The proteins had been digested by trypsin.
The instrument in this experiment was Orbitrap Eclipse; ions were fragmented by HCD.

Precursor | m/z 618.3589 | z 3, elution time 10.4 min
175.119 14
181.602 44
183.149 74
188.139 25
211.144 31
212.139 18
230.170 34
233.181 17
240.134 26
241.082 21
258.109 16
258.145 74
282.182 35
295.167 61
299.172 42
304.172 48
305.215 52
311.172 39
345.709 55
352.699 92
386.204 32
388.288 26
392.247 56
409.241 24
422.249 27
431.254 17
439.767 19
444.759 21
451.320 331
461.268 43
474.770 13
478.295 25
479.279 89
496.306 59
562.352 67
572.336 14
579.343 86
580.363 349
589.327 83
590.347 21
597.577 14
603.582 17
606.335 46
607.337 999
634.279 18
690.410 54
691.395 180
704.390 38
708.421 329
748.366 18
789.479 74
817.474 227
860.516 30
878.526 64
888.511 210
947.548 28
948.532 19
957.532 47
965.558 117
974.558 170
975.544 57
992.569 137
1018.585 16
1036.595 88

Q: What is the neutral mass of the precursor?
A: From (m/z − 1.00728) × 3 we get 1852.055 Da.

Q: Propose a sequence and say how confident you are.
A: [TMTpro]-SSQPLASK[Acetyl]QEK[TMTpro]
Chance of being right: 90%

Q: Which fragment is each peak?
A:
* 183.149 = internal-PL-CO
* 211.144 = internal-PL
* 240.134 = internal-SK[Acetyl]-H2O
* 258.109 = internal-QE
* 258.145 = internal-SK[Acetyl]
* 282.182 = internal-PLA
* 299.172 = internal-K[Acetyl]Q
* 305.215 = cleaved tag
* 345.709 = y3-H2O 2+
* 386.204 = internal-SK[Acetyl]Q
* 392.247 = b1
* 431.254 = y4-NH3 2+
* 439.767 = y4 2+
* 451.320 = y1
* 461.268 = b2-H2O
* 474.770 = y5-NH3 2+
* 479.279 = b2
* 562.352 = y2-H2O
* 579.343 = a3
* 580.363 = y2
* 589.327 = b3-H2O
* 607.337 = b3
* 690.410 = y3-H2O
* 691.395 = y3-NH3
* 704.390 = b4
* 708.421 = y3
* 789.479 = a5
* 817.474 = b5
* 860.516 = y4-H2O
* 878.526 = y4
* 888.511 = b6
* 947.548 = y5-H2O
* 948.532 = y5-NH3
* 957.532 = b7-H2O
* 965.558 = y5
* 975.544 = b7
* 1018.585 = y6-H2O
* 1036.595 = y6

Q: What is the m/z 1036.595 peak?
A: For m/z 1036.595, the assignment is y6: the last 6 residues (ASKQEK), charge 1+.